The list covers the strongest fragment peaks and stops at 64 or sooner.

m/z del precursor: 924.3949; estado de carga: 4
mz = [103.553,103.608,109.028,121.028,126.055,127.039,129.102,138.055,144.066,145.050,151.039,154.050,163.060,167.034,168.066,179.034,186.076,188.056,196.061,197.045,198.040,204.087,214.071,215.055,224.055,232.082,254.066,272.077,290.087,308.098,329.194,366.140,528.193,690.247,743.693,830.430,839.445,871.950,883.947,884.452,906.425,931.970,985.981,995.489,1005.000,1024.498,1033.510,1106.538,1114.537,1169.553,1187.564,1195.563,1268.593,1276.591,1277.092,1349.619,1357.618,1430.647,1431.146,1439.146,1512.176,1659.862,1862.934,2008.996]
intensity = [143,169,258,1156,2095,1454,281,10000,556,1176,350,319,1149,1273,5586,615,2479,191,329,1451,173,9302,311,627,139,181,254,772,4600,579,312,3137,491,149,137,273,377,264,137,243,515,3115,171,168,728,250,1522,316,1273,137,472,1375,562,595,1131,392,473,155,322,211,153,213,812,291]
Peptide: none found
Measured neutral mass: 3693.550 Da

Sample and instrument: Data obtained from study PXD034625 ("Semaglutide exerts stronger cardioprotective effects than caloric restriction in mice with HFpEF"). This one is from Mus musculus. Conditions of this sample: material: blood plasma. Digestion enzyme: trypsin. Fragmentation by HCD.